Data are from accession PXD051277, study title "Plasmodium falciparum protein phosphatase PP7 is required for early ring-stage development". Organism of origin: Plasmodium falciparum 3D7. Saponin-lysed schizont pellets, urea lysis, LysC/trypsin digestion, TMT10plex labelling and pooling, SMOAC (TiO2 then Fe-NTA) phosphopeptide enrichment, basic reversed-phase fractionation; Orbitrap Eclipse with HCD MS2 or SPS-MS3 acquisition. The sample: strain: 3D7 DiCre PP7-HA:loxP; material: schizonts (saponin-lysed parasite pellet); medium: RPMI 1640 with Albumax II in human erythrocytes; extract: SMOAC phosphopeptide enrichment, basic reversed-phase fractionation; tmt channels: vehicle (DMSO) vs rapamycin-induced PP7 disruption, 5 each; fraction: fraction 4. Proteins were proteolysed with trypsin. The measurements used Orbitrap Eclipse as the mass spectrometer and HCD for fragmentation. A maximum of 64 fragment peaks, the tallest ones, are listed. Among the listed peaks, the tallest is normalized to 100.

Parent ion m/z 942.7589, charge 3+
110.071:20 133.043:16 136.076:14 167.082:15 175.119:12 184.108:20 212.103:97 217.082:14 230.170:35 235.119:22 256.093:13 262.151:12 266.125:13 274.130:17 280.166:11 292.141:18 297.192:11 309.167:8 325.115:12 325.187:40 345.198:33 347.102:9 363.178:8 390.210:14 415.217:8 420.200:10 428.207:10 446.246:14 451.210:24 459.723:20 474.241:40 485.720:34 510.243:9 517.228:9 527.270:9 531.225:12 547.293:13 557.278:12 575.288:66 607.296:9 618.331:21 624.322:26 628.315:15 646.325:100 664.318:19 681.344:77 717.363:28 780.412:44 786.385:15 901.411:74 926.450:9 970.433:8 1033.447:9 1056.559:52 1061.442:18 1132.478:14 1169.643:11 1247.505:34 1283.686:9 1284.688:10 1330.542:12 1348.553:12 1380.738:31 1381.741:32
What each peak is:
175.119  y(1)
262.151  y(2)
390.210  y(3)
527.270  y(4)
624.322  y(5)
681.344  y(6)
780.412  y(7)
1056.559  y(9)
1169.643  y(10)
1283.686  y(11)
1380.738  y(12)
345.198  b(1)
474.241  b(2)
575.288  b(3)
646.325  b(4)
717.363  b(5)
510.243  y(4)-NH3
607.296  y(5)-NH3
664.318  y(6)-NH3
926.450  y(8)-NH3
557.278  b(3)-H2O
628.315  b(4)-H2O
786.385  b(6)-H3PO4
901.411  b(7)-H3PO4
1061.442  b(8)-H3PO4
1132.478  b(9)-H3PO4
1247.505  b(10)-H3PO4
1348.553  b(11)-H3PO4
446.246  a(2)
547.293  a(3)
618.331  a(4)
184.108  internal-PN-CO
212.103  internal-PN
217.082  internal-DT
235.119  internal-PH
266.125  internal-HQ
292.141  internal-GPH
325.187  internal-PNI
347.102  internal-DC[Carbamidomethyl]A
363.178  internal-PHQ
420.200  internal-GPHQ
110.071  immonium H
133.043  immonium C(cam)
136.076  immonium Y
230.170  intact tag
1284.688  y(11) isotope
1381.741  y(12) isotope
Candidate peptides:
1. [TMT6plex]-DETAAS[Phospho]DC[Carbamidomethyl]ADTPNILYVGPHQSR [99%]
PTMs: a TMT 6/10/11-plex tag on the N-terminus, phosphorylation on S6 and carbamidomethylation on C8; Elemental formula: C112[13C]4H182N32[15N]O45PS; Explained intensity: 84%; Backbone bonds with an ion: 16 of 22; Protein match: Polyadenylate-binding protein (PF3D7_1224300, Q8I5H4); Species: Plasmodium falciparum; Order not fixed by the main ion series: S6-T11, L15-Y16